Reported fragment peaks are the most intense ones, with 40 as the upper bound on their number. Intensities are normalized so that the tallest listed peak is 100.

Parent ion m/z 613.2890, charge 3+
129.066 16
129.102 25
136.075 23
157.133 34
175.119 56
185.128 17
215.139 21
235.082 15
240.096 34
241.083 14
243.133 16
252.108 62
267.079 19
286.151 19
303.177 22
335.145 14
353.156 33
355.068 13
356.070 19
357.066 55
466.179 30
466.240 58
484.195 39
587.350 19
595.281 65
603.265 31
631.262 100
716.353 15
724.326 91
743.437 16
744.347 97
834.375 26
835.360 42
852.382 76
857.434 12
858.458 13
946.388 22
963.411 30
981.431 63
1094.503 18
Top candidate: NHTMFILEQEEYQR
Conf.: secure
PTMs: none
Chemical formula: C80H120N22O26S
Theoretical neutral mass: 1836.8465 Da
Precursor mass error: -0.7 ppm
Bonds covered: 12 of 13
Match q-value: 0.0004
Fragment annotation: 631.262 b5, 744.347 b6, 724.326 y5, 852.382 y6, 595.281 y4, 981.431 y7, 252.108 b2, 466.240 y3, 175.119 y1, 835.360 y6-17, 484.195 b4, 353.156 b3, 963.411 y7-18, 834.375 y6-18, 136.075 Y immonium, 303.177 y2, 215.139 internal LE-28, 286.151 y2-17, 1094.503 y8, 243.133 internal LE, 716.353 a6, 235.082 b2-17, 335.145 b3-18, 857.434 b7

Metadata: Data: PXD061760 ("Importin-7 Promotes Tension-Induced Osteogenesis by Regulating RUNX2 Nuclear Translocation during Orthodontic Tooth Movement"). Taxon: Rattus norvegicus. Recorded for this sample: material: bone marrow mesenchymal stem cells (lysate); pull-down: IgG control; extract: immunoprecipitate. Enzymatic digestion was performed using trypsin. Acquisition instrument: Q Exactive. Processing: isotope clusters collapsed and converted to charge 1; other peaks left as measured.